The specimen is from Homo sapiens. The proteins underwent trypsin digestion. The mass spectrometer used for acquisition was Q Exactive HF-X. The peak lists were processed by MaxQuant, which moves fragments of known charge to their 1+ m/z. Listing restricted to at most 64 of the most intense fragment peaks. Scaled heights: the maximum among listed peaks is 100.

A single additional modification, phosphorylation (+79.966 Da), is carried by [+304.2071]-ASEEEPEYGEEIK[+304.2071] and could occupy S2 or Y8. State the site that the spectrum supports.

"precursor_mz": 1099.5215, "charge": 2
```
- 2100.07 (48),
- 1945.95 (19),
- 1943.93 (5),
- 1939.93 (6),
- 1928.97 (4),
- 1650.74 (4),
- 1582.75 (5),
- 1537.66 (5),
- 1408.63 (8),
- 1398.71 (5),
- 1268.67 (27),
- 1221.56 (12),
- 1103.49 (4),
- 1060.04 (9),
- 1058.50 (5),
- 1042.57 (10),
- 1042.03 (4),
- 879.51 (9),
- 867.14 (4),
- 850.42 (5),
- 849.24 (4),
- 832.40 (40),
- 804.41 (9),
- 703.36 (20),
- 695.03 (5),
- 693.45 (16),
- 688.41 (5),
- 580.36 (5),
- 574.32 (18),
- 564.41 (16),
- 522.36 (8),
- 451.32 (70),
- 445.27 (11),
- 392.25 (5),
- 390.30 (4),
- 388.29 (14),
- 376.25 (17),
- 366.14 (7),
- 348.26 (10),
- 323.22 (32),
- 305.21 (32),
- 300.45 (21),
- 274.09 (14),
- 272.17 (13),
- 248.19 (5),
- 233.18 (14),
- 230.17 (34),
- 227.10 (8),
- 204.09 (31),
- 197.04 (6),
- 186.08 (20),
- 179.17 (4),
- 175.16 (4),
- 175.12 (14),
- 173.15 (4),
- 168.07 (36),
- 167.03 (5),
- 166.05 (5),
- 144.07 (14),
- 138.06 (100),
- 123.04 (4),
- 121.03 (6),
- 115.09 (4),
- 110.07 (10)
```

S2 fits y6 at 1042.57 and y8 at 1268.67; the alternative, Y8, fails to. It is on S2, making the peptide [+304.2071]-AS[+79.9663]EEEPEYGEEIK[+304.2071].

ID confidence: high
Annotated peaks: 451.32 y1 +K[+304.2071]; 564.41 y2 +I; 693.45 y3 +E; 879.51 y5 +GE; 1042.57 y6 +Y; 1268.67 y8 +PE; 376.25 b1 +[+304.2071]-A; 445.27 b2-H3PO4; 574.32 b3-H3PO4; 703.36 b4-H3PO4; 832.40 b5-H3PO4; 1058.50 b7-H3PO4; 1221.56 b8-H3PO4; 348.26 a1; 305.21 tag ion